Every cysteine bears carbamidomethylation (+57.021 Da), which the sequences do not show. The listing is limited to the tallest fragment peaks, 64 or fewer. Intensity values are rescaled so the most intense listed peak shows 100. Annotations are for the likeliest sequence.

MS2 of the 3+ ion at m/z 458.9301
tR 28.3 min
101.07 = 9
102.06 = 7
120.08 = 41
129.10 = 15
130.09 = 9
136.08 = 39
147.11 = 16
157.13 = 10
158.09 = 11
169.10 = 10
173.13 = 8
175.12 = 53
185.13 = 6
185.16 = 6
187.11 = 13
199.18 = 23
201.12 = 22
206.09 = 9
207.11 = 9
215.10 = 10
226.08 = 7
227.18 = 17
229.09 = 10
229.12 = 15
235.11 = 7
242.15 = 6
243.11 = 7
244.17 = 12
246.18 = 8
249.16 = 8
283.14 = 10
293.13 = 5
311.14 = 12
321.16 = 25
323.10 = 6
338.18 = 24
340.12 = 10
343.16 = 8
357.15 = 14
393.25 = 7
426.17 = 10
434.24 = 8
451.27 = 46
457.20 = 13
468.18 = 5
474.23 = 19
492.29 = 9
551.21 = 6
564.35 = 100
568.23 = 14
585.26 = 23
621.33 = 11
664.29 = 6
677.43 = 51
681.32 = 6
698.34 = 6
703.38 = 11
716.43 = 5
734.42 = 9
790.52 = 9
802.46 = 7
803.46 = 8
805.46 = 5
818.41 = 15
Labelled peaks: [(175.12, "y1 +R"), (338.18, "y2 +Y"), (451.27, "y3 +L"), (564.35, "y4 +I"), (677.43, "y5 +I"), (790.52, "y6 +L"), (229.12, "b2 +VE"), (343.16, "b3 +N"), (457.20, "b4 +N"), (585.26, "b5 +Q"), (698.34, "b6 +L"), (158.09, "y1-NH3"), (321.16, "y2-NH3"), (434.24, "y3-NH3"), (568.23, "b5-NH3"), (681.32, "b6-NH3"), (201.12, "a2"), (199.18, "internal LI-CO"), (227.18, "internal LI"), (229.09, "internal NN"), (242.15, "internal QL"), (243.11, "internal NQ"), (357.15, "internal NNQ"), (101.07, "immonium Q"), (102.06, "immonium E"), (136.08, "immonium Y")]
Peptide call: VENNQLIILYR
Certainty: very strong
Mods: none | Chemical formula: C62H103N17O18 | Calculated monoisotopic mass: 1373.7667 Da | Precursor mass error: +1.3 ppm | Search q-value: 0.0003 | Residues the ladder does not order: V1-E2
Probable second peptide in the scan: LAIEAVFR (2+), giving b2 185.13, y4 492.29, y5 621.33, y6 734.42, y7 805.46

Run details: Proteins were cut into peptides with trypsin. Mass spectrometer Q Exactive, fragmentation HCD.